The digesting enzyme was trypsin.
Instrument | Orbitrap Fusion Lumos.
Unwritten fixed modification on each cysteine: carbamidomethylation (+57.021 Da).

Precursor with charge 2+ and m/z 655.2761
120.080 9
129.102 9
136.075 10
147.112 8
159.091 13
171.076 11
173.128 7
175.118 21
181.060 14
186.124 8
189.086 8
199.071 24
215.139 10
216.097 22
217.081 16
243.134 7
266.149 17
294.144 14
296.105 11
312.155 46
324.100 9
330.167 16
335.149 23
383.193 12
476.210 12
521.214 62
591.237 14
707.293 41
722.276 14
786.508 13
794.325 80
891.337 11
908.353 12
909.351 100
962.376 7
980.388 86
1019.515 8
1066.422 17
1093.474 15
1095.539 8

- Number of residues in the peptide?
  11 amino acid residues.

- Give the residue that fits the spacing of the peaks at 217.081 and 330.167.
  The two peaks differ by 113.086; this matches leucine or isoleucine (L/I), residue mass 113.084.

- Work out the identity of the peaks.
  y1 +R 175.12; y2 +C 335.15; y4 +GE 521.21; y5 +W 707.29; y6 +S 794.33; y7 +D 909.35; y8 +A 980.39; y9 +L 1093.47; b2 +ES 217.08; b3 +L 330.17; y7-H2O 891.34; y8-H2O 962.38; b2-H2O 199.07; b3-H2O 312.16; b4-H2O 383.19; a2 189.09; W immonium 159.09

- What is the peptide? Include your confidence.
  ESLADSWGECR 99%

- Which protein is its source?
  Clusterin-like protein 1 (CLUL1, Q15846), residues 107 to 117.

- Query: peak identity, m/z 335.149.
  It is y2 at m/z 335.149: the last 2 residues (CR), charge 1+.

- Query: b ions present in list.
  b2 and b3.